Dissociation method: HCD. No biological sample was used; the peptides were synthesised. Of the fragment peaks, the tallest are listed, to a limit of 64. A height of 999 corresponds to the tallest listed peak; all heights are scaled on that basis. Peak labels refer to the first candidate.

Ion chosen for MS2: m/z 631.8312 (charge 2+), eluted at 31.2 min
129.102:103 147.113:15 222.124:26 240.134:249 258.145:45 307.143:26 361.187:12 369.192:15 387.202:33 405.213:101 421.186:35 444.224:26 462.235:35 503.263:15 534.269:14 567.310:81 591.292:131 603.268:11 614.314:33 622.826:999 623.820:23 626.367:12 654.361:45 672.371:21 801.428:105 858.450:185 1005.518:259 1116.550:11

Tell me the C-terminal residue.
K = lysine.

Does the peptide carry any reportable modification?
The answer is yes: carbamidomethylation on C10.

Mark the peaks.
ion	m/z
y(1)-H2O	129.10
y(1)	147.11
b(2)-H2O	240.13
b(2)	258.15
y(2)	307.14
b(3)-H2O	387.20
b(3)	405.21
y(3)	421.19
b(4)-H2O	444.22
b(4)	462.24
y(9)++	503.26
y(4)	534.27
y(10)++	567.31
y(5)	591.29
prec-H2O++	622.83
b(6)-H2O	654.36
b(6)	672.37
y(7)	801.43
y(8)	858.45
y(9)	1005.52
b(10)	1116.55

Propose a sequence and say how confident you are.
EKFGPIGLNC[Carbamidomethyl]K
Certainty: 0.99

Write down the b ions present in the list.
b2, b3, b4, b6 and b10.

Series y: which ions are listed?
y1, y2, y3, y4, y5, y7, y8, y9 and y10.